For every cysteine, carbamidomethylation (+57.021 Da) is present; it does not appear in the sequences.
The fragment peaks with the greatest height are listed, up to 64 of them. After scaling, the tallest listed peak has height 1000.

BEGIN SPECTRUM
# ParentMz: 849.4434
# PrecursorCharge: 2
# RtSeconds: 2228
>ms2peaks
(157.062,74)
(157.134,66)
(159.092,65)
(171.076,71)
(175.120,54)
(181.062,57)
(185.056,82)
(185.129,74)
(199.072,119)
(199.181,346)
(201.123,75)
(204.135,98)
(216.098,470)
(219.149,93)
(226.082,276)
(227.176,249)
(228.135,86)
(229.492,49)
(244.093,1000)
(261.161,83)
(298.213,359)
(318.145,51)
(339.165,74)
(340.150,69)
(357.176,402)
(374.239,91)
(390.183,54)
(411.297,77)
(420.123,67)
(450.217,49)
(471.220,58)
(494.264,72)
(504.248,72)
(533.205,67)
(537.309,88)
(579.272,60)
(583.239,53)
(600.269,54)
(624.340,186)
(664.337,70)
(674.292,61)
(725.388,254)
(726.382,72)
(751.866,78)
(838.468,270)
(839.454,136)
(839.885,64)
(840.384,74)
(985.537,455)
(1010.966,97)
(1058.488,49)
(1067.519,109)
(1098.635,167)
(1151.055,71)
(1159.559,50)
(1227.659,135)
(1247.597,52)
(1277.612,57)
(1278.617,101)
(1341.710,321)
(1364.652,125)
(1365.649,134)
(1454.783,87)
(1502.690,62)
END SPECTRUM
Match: NEINELFLTSYNIK
P(correct): 0.99
Modifications: none; Matched intensity: 55%; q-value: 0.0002; Observed mass: 1696.872 Da
Interpreted peaks: 216.098 is a2, 226.082 is b2-H2O, 228.135 is internal IN, 244.093 is b2, 261.161 is internal LF, 339.165 is b3-H2O, 340.150 is b3-NH3, 357.176 is b3, 374.239 is y3, 471.220 is b4, 504.248 is internal NELF, 537.309 is y4, 583.239 is b5-NH3, 600.269 is b5, 624.340 is y5, 725.388 is y6, 838.468 is y7, 985.537 is y8, 1098.635 is y9, 1227.659 is y10, 1341.710 is y11, 1454.783 is y12
Likely also present: LIALLANGEFHSGEQLGETLGMSR (3+, m/z 848.44): 175.120 is y1, 227.176 is b2, 298.213 is b3, 411.297 is b4, 450.217 is y4, 1277.612 is y12, 1364.652 is y13

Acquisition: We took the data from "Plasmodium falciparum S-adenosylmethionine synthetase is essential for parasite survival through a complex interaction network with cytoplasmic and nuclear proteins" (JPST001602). Conditions of this sample: organism: Plasmodium falciparum; strain: NF54; extract: streptavidin pull-down of biotinylated proteins; method: nanoLC-MS/MS Orbitrap Exploris 480 DDA positive mode. Protein digestion was performed with trypsin. MS2 fragmentation method: HCD.